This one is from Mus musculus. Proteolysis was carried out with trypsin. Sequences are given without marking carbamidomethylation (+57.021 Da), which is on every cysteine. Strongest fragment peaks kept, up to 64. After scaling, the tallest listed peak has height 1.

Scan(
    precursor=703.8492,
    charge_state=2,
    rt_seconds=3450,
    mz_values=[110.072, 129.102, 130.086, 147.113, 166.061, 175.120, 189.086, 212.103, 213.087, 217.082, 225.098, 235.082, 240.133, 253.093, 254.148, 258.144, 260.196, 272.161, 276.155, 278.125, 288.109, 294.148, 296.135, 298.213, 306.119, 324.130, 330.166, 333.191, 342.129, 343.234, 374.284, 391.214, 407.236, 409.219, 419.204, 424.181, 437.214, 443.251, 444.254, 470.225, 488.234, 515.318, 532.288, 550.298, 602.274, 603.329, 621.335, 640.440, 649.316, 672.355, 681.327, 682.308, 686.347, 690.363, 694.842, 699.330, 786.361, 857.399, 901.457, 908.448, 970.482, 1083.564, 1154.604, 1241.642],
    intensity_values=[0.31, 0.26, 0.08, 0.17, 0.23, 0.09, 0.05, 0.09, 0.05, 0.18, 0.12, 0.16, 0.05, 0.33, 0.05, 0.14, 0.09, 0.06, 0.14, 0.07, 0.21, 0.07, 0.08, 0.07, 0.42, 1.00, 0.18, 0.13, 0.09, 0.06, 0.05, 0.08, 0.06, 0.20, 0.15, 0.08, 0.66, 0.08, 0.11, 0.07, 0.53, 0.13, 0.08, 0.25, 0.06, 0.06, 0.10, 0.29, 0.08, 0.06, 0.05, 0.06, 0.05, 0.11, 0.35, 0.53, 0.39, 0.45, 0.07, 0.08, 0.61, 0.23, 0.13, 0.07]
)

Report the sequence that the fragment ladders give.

With m/z 703.8492 and charge 2+, the precursor has a neutral mass of 1405.684 Da.

y series read C-terminus first; origin at water plus a proton (19.018):
y1 147.113: +128.095 = K
y2 276.155: +129.042 = E
y4 488.234: +212.079 = a gap, perhaps D + P
y5 602.274: +114.040 = N
y6 699.330: +97.056 = P
y7 786.361: +87.031 = S
y8 857.399: +71.038 = A
y9 970.482: +113.083 = L/I
y10 1083.564: +113.082 = L/I
y11 1154.604: +71.040 = A
y12 1241.642: +87.038 = S
Whole peptide (MH+) minus the last y ion: 165.05 = H with the terminal +27.99

For the b series, read from the N-terminus and start from a proton (1.007):
b1 166.061: +165.054 = H with the terminal +27.99
b2 253.093: +87.032 = S
b3 324.130: +71.037 = A
b4 437.214: +113.084 = L/I
b5 550.298: +113.084 = L/I
b6 621.335: +71.037 = A

Together the steps give (+27.99)-HSALLASPN[gap 212.079]EK, with each open stretch written as its mass. Read L as L or I.

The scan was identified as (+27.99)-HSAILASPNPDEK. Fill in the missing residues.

212.079 = PD (calculated 212.080)
The peptide's calculated mass is 1405.684 Da.

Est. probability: 0.90
Explained peaks:
- y1 +K, 147.11
- y2 +E, 276.16
- y4 +PD, 488.23
- y5 +N, 602.27
- y6 +P, 699.33
- y7 +S, 786.36
- y8 +A, 857.40
- y9 +L, 970.48
- y10 +I, 1083.56
- y11 +A, 1154.60
- y12 +S, 1241.64
- b1 +(+27.99)-H, 166.06
- b2 +S, 253.09
- b3 +A, 324.13
- b4 +I, 437.21
- b5 +L, 550.30
- b6 +A, 621.34
- y1-H2O, 129.10
- y1-NH3, 130.09
- y2-H2O, 258.14
- y4-H2O, 470.23
- y6-NH3, 682.31
- b2-H2O, 235.08
- b3-H2O, 306.12
- b4-H2O, 419.20
- b5-H2O, 532.29
- b6-H2O, 603.33
- b9-H2O, 901.46
- a2, 225.10
- a3, 296.14
- a4, 409.22
- precursor-H2O^2+, 694.84
- int. PN, 212.10
- int. PD, 213.09
- int. SAI-H2O, 254.15
- int. SAI, 272.16
- int. AIL, 298.21
- int. PDE, 342.13
- int. PNPD, 424.18
- H immonium, 110.07